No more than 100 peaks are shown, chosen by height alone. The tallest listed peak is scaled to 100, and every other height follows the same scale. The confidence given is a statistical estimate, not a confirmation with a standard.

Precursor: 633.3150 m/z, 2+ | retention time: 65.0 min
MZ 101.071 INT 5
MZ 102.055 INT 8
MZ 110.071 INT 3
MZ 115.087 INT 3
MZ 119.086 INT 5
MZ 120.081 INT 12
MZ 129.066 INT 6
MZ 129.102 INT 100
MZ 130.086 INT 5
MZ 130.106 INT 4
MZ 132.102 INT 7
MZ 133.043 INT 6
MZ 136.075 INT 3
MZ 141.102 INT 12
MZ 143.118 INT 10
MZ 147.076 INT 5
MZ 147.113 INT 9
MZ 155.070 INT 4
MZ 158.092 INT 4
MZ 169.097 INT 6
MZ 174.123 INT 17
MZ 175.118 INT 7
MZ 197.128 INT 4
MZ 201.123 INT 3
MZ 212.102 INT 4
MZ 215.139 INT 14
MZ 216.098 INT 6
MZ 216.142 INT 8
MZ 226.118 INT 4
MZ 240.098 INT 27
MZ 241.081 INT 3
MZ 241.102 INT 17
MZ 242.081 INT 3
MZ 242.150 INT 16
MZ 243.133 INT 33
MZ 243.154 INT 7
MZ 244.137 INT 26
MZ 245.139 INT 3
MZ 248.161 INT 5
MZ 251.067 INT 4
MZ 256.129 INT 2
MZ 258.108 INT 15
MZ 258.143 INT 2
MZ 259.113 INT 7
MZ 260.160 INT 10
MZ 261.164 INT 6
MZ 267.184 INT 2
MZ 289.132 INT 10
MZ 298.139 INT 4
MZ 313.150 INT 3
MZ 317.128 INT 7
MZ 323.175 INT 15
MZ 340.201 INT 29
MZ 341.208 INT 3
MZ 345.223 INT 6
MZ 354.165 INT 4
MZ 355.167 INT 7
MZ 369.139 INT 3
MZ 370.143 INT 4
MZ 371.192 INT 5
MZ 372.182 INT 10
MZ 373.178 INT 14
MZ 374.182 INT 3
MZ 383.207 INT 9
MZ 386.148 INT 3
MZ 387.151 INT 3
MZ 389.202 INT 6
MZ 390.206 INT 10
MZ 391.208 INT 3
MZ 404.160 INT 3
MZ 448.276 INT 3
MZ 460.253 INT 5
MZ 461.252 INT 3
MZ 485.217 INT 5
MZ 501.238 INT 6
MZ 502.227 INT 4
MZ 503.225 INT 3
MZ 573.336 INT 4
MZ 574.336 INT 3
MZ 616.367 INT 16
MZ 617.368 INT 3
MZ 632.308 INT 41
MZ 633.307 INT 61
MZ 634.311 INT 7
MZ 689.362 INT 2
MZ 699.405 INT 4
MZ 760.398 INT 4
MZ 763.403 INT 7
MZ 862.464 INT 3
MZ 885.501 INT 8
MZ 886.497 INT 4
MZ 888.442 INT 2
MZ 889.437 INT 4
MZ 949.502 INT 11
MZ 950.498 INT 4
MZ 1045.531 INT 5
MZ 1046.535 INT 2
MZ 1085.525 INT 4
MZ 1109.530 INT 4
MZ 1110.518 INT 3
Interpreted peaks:
mz,ion
129.102,a1
616.367,y6
949.502,y9
260.160,y5^2
289.132,a2
147.113,y1
885.501,y9-CH4SO
763.403,y7
317.128,b2
133.043,imm C(cam)
248.161,y2
1045.531,y10-CH4SO
130.086,y1-NH3
485.217,b4-H2O
1109.530,y10
130.106,a1 iso1
950.498,y9 iso1
699.405,y7-CH4SO
886.497,y9-CH4SO iso1
448.276,y4
617.368,y6 iso1
386.148,b3-H2O
862.464,y8
404.160,b3
1046.535,y10-CH4SO iso1
256.129,int PAS
Possible identities:
#1 [Carbamidomethyl]-VC[Carbamidomethyl]SVM[Oxidation]PASITK [90%]
Chemical formula: C52H92N14O18S2; Intensity explained: 28%; Cleavages seen: 9 of 10; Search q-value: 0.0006; Source protein: Proactivator polypeptide-like 1 (PSAPL1, Q6NUJ1); Protein positions: 324-334; Neutral mass: 1264.615 Da; Order not fixed by the main ion series: S8-I9

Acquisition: The sample was taken from Homo sapiens. Recorded for this sample: material: skin stratum corneum (tape strip); clinical group: normal skin. Cleaved with trypsin. Peptides were fragmented with HCD and the spectra were recorded on Q Exactive.